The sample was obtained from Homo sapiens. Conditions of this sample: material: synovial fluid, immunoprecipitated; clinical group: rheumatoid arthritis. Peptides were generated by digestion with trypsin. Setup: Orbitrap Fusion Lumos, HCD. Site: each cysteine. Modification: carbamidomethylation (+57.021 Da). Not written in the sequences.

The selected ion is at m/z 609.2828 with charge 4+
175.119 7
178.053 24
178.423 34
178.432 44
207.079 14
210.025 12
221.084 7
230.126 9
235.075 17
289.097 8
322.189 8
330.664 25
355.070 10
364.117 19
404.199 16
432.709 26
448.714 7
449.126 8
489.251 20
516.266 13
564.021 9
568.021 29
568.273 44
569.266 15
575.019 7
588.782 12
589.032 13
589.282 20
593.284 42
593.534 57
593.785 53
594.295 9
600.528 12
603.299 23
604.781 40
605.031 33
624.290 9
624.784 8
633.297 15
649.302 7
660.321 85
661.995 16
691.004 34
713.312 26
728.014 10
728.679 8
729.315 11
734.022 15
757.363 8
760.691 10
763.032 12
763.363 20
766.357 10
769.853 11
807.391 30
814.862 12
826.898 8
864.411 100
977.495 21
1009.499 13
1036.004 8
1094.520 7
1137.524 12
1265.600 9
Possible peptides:
* M(ox)SESGFKLLCQCLGFGSGHFR, probability 0.99
Elemental formula: C105H160N30O31S3
Monoisotopic mass: 2433.1028 Da
Intensity explained: 71%
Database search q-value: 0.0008
Protein: Fibronectin (FN1, P02751)
Protein positions: 2315-2335
Species: Homo sapiens
Order not shown by the fragments: G5-L8
Fragment matches: 175.12 [y1]; 207.08 [a2]; 230.13 [y3^2]; 235.08 [b2]; 289.10 [internal CQ]; 322.19 [y2]; 330.66 [y6^2]; 364.12 [b3]; 404.20 [y7^2]; 432.71 [y8^2]; 448.71 [b8^2]; 449.13 [internal CQC]; 489.25 [y9^2]; 516.27 [y4]; 569.27 [y10^2]; 593.28 [parent-CH4SO^4]; 593.53 [parent-CH4SO^4 M+1]; 593.79 [parent-CH4SO^4 M+2]; 603.30 [y5]; 604.78 [parent-H2O^4]; 605.03 [parent-NH3^4]; 624.29 [y11-H2O^2]; 624.78 [y11-NH3^2]; 633.30 [y11^2]; 649.30 [b11^2]; 660.32 [y6]; 662.00 [y17^3]; 691.00 [y18^3]; 713.31 [y12^2]; 729.32 [b12^2]; 734.02 [y19^3]; 763.03 [y20^3]; 763.36 [y20^3 M+1]; 769.85 [y13^2]; 807.39 [y7]; 864.41 [y8]; 977.50 [y9]; 1009.50 [b9]; 1036.00 [y18^2]; 1137.52 [y10]